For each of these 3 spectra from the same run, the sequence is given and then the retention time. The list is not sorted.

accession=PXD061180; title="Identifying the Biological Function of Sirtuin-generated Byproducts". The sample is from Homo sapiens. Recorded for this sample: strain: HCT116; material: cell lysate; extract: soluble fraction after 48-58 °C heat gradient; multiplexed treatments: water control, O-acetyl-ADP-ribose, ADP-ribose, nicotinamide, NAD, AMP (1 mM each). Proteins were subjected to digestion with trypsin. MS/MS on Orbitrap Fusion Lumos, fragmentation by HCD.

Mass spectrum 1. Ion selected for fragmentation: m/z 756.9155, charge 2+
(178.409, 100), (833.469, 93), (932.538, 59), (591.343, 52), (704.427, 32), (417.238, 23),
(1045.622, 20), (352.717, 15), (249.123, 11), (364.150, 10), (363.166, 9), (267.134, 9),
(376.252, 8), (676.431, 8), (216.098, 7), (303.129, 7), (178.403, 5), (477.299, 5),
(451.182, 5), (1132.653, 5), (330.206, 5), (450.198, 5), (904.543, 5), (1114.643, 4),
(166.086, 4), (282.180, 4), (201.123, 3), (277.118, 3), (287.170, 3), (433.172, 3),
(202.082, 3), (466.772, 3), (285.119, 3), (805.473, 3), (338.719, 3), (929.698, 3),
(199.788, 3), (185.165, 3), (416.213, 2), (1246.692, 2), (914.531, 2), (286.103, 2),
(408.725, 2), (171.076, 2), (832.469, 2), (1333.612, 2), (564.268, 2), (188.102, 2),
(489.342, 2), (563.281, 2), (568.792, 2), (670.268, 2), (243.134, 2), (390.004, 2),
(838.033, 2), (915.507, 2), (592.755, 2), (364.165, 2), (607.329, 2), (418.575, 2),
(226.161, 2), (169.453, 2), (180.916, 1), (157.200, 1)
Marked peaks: 166.086 (y1+ +F); 267.134 (y2+ +T); 376.252 (b1+ +[+304.2071]-A); 477.299 (b2+ +T); 591.343 (b3+ +N); 704.427 (b4+ +I); 833.469 (b5+ +E); 932.538 (b6+ +V); 1045.622 (b7+ +L); 1132.653 (b8+ +S); 1246.692 (b9+ +N); 249.123 (y2-H2O+); 363.166 (y3-H2O+); 364.150 (y3-NH3+); 450.198 (y4-H2O+); 451.182 (y4-NH3+); 563.281 (y5-H2O+); 564.268 (y5-NH3+); 914.531 (b6-H2O+); 915.507 (b6-NH3+); 1114.643 (b8-H2O+); 676.431 (a4+); 805.473 (a5+); 904.543 (a6+); 188.102 (internal-TN-CO); 201.123 (internal-LS); 202.082 (internal-SN); 216.098 (internal-TN); 243.134 (internal-IE); 285.119 (internal-SNT-H2O); 303.129 (internal-SNT); 416.213 (internal-LSNT)
Possible identities:
* [+304.2071]-ATNIEVLSNTF, probability 0.99
tR = 73.6 min

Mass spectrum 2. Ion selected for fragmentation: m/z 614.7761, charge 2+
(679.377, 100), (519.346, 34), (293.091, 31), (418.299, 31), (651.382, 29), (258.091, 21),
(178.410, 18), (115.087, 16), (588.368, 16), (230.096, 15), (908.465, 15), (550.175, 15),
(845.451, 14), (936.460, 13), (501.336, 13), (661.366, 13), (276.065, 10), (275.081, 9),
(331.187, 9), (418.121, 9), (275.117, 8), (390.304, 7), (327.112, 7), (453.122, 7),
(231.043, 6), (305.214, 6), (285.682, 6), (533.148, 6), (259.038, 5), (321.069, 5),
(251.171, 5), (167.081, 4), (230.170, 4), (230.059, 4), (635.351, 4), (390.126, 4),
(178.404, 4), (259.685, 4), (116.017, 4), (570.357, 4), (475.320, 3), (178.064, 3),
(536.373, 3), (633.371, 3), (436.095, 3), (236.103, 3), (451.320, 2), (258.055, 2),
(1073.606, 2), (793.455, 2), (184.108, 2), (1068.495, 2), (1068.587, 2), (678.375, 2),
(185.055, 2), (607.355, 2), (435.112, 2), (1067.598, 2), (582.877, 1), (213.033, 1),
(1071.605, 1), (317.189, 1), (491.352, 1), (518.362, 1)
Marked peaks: 293.091 (y2+ +C[+57.0215]N); 453.122 (y3+ +C[+57.0215]); 550.175 (y4+ +P); 418.299 (b1+ +[+304.2071]-L); 519.346 (b2+ +T); 679.377 (b3+ +C[+57.0215]); 936.460 (b5+ +PC[+57.0215]); 275.081 (y2-H2O+); 276.065 (y2-NH3+); 435.112 (y3-H2O+); 436.095 (y3-NH3+); 533.148 (y4-NH3+); 501.336 (b2-H2O+); 661.366 (b3-H2O+); 390.304 (a1+); 491.352 (a2+); 651.382 (a3+); 908.465 (a5+); 230.096 (internal-C[+57.0215]P-CO); 258.091 (internal-C[+57.0215]P); 321.069 (internal-C[+57.0215]C[+57.0215]); 418.121 (internal-C[+57.0215]PC[+57.0215]); 305.214 (intact tag)
Possible identities:
* [+304.2071]-LTC[+57.0215]PC[+57.0215]C[+57.0215]N, probability 0.98
tR = 14.8 min

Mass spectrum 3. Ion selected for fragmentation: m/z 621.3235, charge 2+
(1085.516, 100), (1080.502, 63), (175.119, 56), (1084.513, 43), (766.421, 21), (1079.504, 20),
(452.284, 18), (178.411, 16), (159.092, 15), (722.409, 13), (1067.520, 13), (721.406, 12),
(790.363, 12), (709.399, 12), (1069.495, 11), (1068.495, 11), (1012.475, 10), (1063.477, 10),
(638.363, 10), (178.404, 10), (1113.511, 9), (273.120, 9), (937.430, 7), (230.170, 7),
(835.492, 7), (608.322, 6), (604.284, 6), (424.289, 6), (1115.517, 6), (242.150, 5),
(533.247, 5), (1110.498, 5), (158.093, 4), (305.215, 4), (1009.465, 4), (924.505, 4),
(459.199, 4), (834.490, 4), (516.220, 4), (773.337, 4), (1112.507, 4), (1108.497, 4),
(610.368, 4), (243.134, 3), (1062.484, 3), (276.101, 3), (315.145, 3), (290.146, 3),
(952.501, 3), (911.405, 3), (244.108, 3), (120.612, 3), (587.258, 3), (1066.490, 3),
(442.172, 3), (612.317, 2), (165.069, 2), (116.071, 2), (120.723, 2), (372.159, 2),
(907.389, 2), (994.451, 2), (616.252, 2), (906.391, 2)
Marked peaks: 175.119 (y1+ +R); 290.146 (y2+ +D); 533.247 (y4+ +GW); 604.284 (y5+ +A); 790.363 (y6+ +W); 452.284 (b1+ +[+304.2071]-F); 638.363 (b2+ +W); 709.399 (b3+ +A); 766.421 (b4+ +G); 952.501 (b5+ +W); 1067.520 (b6+ +D); 158.093 (y1-NH3+); 273.120 (y2-NH3+); 459.199 (y3-NH3+); 516.220 (y4-NH3+); 587.258 (y5-NH3+); 773.337 (y6-NH3+); 424.289 (a1+); 610.368 (a2+); 924.505 (a5+); 612.317 (precursor-H2O++); 315.145 (internal-WAG); 159.092 (imm(W)); 305.215 (intact tag)
Possible identities:
* [+304.2071]-FWAGWDR, probability 0.99
tR = 55.8 min